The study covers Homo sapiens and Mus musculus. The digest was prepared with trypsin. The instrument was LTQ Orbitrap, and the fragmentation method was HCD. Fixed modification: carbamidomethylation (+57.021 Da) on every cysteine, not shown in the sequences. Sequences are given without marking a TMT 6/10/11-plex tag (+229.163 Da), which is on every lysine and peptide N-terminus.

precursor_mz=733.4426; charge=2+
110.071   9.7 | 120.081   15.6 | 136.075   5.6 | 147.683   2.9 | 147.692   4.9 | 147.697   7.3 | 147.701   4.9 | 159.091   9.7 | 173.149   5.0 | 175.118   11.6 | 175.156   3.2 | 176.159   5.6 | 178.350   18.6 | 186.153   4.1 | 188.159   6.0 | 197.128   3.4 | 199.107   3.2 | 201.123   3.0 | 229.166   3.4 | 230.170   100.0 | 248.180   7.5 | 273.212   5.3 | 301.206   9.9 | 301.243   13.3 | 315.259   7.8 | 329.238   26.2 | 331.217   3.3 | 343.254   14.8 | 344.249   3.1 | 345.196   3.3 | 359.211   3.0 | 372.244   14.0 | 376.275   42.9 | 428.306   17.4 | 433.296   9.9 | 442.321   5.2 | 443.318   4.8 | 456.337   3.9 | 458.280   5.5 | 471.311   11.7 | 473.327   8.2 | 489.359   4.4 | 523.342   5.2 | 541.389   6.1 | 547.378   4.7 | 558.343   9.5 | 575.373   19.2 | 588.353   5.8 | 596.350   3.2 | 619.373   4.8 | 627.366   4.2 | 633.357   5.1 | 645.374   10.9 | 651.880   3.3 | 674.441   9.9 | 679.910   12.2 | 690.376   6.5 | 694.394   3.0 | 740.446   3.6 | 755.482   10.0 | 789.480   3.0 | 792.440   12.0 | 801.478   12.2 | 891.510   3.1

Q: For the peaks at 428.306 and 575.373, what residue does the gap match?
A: The step is 147.067; phenylalanine (F) has residue mass 147.068 and matches it.

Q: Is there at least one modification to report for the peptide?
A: Negative.

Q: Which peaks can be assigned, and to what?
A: y1 +K = 376.275; y3 +PD = 588.353; y4 +G = 645.374; y5 +F = 792.440; y6 +V = 891.510; b1 +V = 329.238; b2 +V = 428.306; b3 +F = 575.373; b4 +V = 674.441; y4-18 = 627.366; a1 = 301.243; a3 = 547.378; imm F = 120.081; tag ion = 230.170

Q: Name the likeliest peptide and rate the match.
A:
* VVFVFGPDK, firm

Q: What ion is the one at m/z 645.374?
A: The peak at m/z 645.374 is assigned to y4, which represents the last 4 residues (GPDK), charge 1+.